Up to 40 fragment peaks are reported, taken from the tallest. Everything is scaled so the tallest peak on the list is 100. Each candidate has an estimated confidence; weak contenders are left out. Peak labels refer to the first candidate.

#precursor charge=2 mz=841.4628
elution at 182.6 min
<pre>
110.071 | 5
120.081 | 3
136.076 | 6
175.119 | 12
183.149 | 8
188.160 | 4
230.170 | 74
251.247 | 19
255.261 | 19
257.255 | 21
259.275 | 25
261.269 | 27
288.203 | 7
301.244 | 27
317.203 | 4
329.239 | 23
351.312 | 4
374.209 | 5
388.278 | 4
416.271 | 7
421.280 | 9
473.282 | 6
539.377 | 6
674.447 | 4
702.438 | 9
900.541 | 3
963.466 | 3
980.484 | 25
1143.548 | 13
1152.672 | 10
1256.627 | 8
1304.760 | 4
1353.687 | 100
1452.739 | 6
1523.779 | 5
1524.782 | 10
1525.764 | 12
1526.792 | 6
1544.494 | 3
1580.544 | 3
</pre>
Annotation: 120.081 -> immonium F; 136.076 -> immonium Y; 175.119 -> y(1); 230.170 -> cleaved tag; 288.203 -> y(2); 301.244 -> a(1); 329.239 -> b(1); 374.209 -> internal PLY; 539.377 -> b(3); 674.447 -> a(4); 702.438 -> b(4); 900.541 -> b(6); 963.466 -> y(8)-NH3; 980.484 -> y(8); 1143.548 -> y(9); 1256.627 -> y(10); 1353.687 -> y(11)
Peptide call: [+229.1629]-VPLYPTMFSELR
Posterior probability: 99%
Modified residues: a TMT 6/10/11-plex tag on the N-terminus | Calculated mass: 1680.9112 Da | Taxon: Mytilus galloprovincialis | Neutral mass: 1680.911 Da | Order taken from the database: P5-T6, M7-E10

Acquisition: This sample is of Mytilus galloprovincialis origin. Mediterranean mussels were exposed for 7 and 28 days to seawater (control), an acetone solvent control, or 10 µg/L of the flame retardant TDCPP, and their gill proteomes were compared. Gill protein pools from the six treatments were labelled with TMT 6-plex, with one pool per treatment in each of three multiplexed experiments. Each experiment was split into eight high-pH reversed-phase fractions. The sample: run type: fraction series; material: gills; mixed conditions: control, solvent control (acetone) and TDCPP 10 µg/L at 7 and 28 days; extract: high pH reversed-phase peptide fraction; fraction: fraction 7. Digestion protease: trypsin. Note that the instrument was LTQ Orbitrap Elite.